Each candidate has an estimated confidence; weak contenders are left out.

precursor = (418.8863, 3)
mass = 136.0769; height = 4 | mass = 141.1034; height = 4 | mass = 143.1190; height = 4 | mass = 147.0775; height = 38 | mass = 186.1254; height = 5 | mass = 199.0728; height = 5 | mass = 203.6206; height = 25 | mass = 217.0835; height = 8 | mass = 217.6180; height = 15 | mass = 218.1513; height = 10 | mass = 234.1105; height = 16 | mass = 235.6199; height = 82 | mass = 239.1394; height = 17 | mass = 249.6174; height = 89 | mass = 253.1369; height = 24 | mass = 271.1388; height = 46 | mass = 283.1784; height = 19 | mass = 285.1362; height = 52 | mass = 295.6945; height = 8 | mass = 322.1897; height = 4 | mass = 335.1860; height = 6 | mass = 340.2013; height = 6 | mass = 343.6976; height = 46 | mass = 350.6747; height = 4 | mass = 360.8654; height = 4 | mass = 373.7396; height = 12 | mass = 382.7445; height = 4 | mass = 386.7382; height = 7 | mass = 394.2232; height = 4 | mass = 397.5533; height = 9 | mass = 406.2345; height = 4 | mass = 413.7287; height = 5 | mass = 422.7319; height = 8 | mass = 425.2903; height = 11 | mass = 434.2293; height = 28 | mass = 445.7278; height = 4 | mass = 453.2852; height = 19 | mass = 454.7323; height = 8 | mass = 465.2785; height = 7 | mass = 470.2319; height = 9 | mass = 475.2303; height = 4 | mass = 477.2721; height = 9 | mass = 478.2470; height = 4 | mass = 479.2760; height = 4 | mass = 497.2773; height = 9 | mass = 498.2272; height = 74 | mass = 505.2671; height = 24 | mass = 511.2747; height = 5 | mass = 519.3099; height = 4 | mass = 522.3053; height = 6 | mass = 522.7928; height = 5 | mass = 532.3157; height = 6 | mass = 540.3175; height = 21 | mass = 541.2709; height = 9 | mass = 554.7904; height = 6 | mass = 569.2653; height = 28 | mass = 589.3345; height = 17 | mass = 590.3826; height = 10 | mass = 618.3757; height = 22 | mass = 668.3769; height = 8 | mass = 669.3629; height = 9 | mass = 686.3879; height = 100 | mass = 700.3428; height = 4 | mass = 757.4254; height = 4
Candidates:
* GRM(+15.99)HAPGKGLSQ: secure, 99%
Mods: oxidation on M3 | Calculated mass: 1253.6299 Da | Precursor error: +5.7 ppm | Backbone bonds with an ion: 7 of 11 | From protein: Small ribosomal subunit protein uS15 (RPS13, P62277) | Residues: 2-13 | Measured neutral mass: 1253.637 Da
Peak identities:
m/z 147.0775: y1
m/z 186.1254: internal GK
m/z 217.0835: y2-NH3
m/z 234.1105: y2
m/z 249.6174: b4(2+)
m/z 283.1784: internal PGK
m/z 285.1362: b5(2+)
m/z 335.1860: y7-NH3(2+)
m/z 340.2013: internal PGKG
m/z 343.6976: y7(2+)
m/z 397.5533: parent-CH4SO(3+)
m/z 434.2293: b4-CH4SO
m/z 445.7278: b9-H2O(2+)
m/z 453.2852: internal PGKGL
m/z 454.7323: b9(2+)
m/z 470.2319: a4
m/z 498.2272: b4
m/z 505.2671: b5-CH4SO
m/z 511.2747: b10(2+)
m/z 532.3157: y5
m/z 540.3175: internal PGKGLS
m/z 541.2709: a5
m/z 554.7904: b11(2+)
m/z 569.2653: b5
m/z 589.3345: y6
m/z 668.3769: y7-H2O
m/z 669.3629: y7-NH3
m/z 686.3879: y7
m/z 757.4254: y8

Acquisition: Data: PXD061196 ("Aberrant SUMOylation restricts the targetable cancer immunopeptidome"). In terms of species, the sample is from Homo sapiens. The study asks how aberrant SUMOylation shapes the HLA class-I immunopeptidome of lymphoma and other cancer cells. A panel of lymphoma cell lines was profiled by HLA-I ligandomics, and selected lines were treated with the SUMOylation inhibitor subasumstat (TAK-981), IFN-gamma or both. This deposit holds a single HLA class-I ligand run from one untreated panel cell line. Conditions of this sample: strain: Karpas-1106P; material: cells (cell line); health: primary mediastinal large B-cell lymphoma; extract: HLA class-I bound peptides (W6/32 immunopurification). The peptides were analyzed without enzymatic digestion. Data were collected with HCD fragmentation on Q Exactive.